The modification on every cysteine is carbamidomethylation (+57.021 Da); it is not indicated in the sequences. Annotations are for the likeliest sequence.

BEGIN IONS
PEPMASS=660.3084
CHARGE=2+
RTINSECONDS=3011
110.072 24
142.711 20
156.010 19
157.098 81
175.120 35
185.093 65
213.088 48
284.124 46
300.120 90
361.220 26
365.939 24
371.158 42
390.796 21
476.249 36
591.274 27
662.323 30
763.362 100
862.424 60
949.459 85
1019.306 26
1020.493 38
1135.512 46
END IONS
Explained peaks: 175.120 (y1); 361.220 (y3); 476.249 (y4); 591.274 (y5); 662.323 (y6); 763.362 (y7); 862.424 (y8); 949.459 (y9); 1020.493 (y10); 1135.512 (y11); 185.093 (b2); 300.120 (b3); 371.158 (b4); 157.098 (a2); 213.088 (internal PD); 284.124 (internal PDA)
Shortlist:
1. SPDASVTADDSVR (99%)
Modifications: none
Elemental formula: C52H86N16O24
Calculated monoisotopic mass: 1318.6001 Da
Precursor mass error: +1.6 ppm
Matched intensity: 86%
Backbone bonds with an ion: 10 of 12
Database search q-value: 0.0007
Precursor neutral mass: 1318.602 Da
Specificity: one end was not made by the enzyme
Order not fixed by the main ion series: S1-P2, S11-V12

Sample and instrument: Species listed for the study: Leishmania tarentolae and Trypanosoma cruzi cruzi. The digestion used trypsin. Mass spectrometer: Q Exactive.